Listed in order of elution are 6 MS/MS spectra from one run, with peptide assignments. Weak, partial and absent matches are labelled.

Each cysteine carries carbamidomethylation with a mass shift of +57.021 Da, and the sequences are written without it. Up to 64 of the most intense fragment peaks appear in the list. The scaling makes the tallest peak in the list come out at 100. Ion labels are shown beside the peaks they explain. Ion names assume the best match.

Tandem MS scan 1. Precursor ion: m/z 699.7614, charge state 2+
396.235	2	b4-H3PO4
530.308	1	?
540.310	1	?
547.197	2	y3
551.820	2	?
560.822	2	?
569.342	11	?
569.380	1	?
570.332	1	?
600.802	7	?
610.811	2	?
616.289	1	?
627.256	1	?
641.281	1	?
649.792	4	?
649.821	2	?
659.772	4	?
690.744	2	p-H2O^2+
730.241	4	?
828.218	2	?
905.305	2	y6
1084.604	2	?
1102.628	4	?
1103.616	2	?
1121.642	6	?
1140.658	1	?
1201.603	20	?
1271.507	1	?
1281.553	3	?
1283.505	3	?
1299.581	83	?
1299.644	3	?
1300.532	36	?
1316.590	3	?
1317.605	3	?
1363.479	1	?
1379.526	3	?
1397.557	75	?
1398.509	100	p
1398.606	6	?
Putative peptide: GRS(+79.97)IDQDY(+79.97)ER 0.60

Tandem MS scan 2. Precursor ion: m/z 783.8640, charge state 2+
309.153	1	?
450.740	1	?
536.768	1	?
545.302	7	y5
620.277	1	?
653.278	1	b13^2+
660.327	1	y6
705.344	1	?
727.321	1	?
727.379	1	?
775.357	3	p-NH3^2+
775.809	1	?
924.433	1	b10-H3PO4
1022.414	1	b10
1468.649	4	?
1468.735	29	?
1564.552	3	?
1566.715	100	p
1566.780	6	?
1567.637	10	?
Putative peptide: AGTVS(+79.97)PGKEDPVSSR 0.45; AGT(+79.97)VSPGKEDPVSSR 0.15
Same sequence; the site is what is uncertain.

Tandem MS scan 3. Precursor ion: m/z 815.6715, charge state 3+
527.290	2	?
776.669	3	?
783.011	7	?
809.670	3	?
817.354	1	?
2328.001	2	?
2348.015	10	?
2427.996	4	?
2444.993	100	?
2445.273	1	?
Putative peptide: unassigned

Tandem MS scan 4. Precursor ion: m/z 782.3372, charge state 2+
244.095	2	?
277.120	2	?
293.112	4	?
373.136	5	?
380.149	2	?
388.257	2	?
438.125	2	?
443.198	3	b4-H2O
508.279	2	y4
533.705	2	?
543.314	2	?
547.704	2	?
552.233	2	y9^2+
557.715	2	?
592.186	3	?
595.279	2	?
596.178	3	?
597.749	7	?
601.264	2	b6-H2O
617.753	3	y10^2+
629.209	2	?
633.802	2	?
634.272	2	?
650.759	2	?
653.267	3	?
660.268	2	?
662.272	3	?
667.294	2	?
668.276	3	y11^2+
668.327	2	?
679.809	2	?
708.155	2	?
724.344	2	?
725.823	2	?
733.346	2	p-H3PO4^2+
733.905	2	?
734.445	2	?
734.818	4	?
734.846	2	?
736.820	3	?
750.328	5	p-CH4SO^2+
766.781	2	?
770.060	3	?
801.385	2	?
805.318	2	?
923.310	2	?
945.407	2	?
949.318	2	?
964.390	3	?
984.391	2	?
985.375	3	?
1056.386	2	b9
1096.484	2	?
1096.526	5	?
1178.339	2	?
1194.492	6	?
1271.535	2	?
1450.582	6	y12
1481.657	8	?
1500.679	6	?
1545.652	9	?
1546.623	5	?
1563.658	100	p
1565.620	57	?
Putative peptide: IDTMGTY(+79.97)HGM(+15.99)TLK 0.85; IDTMGT(+79.97)YHGM(+15.99)TLK 0.05
Same sequence; the site is what is uncertain.
Molecular formula: C63H103N16O24PS2

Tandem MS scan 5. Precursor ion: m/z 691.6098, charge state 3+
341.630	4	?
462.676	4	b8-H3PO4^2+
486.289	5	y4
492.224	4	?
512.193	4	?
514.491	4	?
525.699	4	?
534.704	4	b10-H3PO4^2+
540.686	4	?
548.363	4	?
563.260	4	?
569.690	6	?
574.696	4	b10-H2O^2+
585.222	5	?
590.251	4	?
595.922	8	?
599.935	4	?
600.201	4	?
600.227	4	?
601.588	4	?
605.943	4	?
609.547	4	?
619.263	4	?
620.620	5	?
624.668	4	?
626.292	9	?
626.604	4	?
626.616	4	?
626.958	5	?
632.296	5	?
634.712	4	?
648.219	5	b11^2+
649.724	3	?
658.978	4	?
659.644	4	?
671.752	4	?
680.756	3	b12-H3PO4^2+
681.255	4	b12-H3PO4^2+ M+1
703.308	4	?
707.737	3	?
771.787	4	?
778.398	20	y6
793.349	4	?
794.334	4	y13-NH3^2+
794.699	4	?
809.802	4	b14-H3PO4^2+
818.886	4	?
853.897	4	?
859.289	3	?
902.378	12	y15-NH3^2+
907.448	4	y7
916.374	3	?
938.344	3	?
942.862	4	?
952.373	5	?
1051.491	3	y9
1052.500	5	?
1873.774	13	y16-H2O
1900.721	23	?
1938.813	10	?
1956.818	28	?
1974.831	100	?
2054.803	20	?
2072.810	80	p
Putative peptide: T(+79.97)ASETRS(+79.97)EGSEYEEIPK 0.25; T(+79.97)AS(+79.97)ETRSEGSEYEEIPK 0.20; TAS(+79.97)ETRS(+79.97)EGSEYEEIPK 0.15; T(+79.97)ASET(+79.97)RSEGSEYEEIPK 0.15
Same sequence; the site is what is uncertain.

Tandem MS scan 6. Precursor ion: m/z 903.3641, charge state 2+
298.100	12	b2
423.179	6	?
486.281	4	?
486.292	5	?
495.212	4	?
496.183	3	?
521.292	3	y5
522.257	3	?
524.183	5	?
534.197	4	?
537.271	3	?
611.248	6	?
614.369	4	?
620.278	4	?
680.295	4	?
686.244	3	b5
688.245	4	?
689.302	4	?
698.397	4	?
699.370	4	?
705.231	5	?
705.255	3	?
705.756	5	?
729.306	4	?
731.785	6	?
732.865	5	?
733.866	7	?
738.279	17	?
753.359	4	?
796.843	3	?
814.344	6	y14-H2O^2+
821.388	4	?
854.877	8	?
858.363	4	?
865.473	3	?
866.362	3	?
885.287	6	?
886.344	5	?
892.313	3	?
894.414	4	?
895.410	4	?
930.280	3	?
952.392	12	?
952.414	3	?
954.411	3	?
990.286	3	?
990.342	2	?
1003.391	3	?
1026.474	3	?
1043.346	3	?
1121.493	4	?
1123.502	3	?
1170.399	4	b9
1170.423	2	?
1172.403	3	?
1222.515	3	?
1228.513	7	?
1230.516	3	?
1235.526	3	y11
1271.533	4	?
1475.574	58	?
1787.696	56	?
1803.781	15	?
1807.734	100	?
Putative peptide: CHLCDY(+79.97)AAVDSSSLK 0.90
Molecular formula: C71H113N20O29PS2

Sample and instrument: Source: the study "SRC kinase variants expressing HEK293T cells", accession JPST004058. Sample source (organism): Homo sapiens. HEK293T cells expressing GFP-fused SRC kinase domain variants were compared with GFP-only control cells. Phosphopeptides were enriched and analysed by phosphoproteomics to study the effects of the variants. Sample conditions: strain: HEK293T; material: cell lysate; extract: TiO2 phosphopeptide enrichment. Peptides were generated by digestion with trypsin.